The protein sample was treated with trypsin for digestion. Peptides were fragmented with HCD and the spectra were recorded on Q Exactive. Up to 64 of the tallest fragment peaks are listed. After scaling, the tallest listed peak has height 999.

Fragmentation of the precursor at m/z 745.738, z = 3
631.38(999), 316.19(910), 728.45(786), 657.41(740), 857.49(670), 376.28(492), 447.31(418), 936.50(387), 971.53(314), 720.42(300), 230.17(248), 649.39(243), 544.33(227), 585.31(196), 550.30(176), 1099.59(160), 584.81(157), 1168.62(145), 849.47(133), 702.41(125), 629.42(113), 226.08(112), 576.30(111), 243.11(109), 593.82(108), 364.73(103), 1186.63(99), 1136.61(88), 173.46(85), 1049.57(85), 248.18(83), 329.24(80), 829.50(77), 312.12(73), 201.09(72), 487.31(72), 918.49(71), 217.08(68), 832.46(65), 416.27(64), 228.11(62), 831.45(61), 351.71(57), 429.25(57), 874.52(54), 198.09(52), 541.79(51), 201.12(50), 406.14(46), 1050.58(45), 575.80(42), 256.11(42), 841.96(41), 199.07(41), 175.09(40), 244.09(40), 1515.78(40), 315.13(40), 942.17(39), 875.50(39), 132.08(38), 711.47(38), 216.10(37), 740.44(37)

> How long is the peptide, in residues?
17 residues long.

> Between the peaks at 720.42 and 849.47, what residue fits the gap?
The residue matching the gap of 129.05 is glutamate (E), residue mass 129.04.

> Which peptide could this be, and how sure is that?
[TMT6plex]-VSAGLAENQSLSEAWSK[TMT6plex]
Confidence: 99%

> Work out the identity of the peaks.
198.09: internal QS-H2O, 199.07: internal SE-H2O, 201.09: internal AE, 201.12: internal SL, 216.10: internal QS, 217.08: internal SE, 226.08: internal EN-H2O, 230.17: whole tag, 243.11: internal NQ, 244.09: internal EN, 315.13: internal AEN, 316.19: y3-H2O^2+, 351.71: y4-H2O^2+, 376.28: y1, 416.27: b2, 487.31: b3, 544.33: b4, 629.42: a5, 631.38: y3-H2O, 649.39: y3, 657.41: b5, 702.41: y4-H2O, 720.42: y4, 728.45: b6, 829.50: a7, 831.45: y5-H2O, 832.46: y5-H2O isotope, 849.47: y5, 857.49: b7, 918.49: y6-H2O, 936.50: y6, 971.53: b8, 1099.59: b9, 1136.61: y8, 1168.62: b10-H2O, 1186.63: b10, 1515.78: b13

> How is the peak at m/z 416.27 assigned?
The peak at m/z 416.27 is assigned to b2, which represents the first 2 residues (VS), charge 1+.

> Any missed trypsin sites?
It has none.

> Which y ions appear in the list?
y1, y3, y4, y5, y6 and y8.

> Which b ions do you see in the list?
b2, b3, b4, b5, b6, b7, b8, b9, b10 and b13.